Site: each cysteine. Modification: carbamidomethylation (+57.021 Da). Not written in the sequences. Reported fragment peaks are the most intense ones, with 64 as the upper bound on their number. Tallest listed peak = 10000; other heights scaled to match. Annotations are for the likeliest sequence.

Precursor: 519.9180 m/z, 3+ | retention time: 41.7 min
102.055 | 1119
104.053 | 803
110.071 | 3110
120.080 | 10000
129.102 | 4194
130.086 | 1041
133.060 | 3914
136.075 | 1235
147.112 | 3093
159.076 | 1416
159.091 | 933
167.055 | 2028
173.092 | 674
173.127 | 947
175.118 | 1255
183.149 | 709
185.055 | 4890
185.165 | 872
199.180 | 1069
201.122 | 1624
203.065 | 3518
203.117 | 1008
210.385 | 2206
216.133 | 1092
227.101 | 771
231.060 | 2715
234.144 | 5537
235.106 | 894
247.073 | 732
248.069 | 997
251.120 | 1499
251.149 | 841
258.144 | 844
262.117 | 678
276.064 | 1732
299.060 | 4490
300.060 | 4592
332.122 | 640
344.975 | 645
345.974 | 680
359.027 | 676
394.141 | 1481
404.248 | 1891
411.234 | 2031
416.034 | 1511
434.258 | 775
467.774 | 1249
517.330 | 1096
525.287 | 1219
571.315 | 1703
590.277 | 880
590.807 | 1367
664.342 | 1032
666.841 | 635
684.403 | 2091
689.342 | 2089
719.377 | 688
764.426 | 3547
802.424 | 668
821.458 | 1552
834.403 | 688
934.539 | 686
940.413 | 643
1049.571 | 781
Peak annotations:
imm(M)	104.05
imm(H)	110.07
imm(F)	120.08
y(1)-H2O	129.10
y(1)-NH3	130.09
y(1)	147.11
internal-TV-CO	173.13
internal-TV	201.12
a(2)	203.07
y(2)-H2O	216.13
b(2)	231.06
y(2)	234.14
internal-MD	247.07
internal-IH	251.15
internal-DFM	394.14
y(7)²⁺	411.23
y(4)	434.26
y(8)²⁺	467.77
y(9)²⁺	525.29
y(5)	571.32
y(10)²⁺	590.81
y(11)²⁺	664.34
y(6)	684.40
y(7)	821.46
y(8)	934.54
y(9)	1049.57
Shortlist:
  DDFMDIHIHTVSK	very high
PTMs: none | Formula: C68H104N18O22S | Calculated mass: 1556.7293 Da | Mass error: +1.8 ppm | Intensity explained: 49% | Backbone bonds with an ion: 10 of 12 | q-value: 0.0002 | Precursor neutral mass: 1556.732 Da

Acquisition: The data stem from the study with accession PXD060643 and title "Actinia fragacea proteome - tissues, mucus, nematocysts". The sample is from Actinia fragacea. Sample conditions: extract: SDT buffer protein extract, trypsin digest. Proteolytic enzyme: trypsin. Note that the instrument was Q Exactive HF.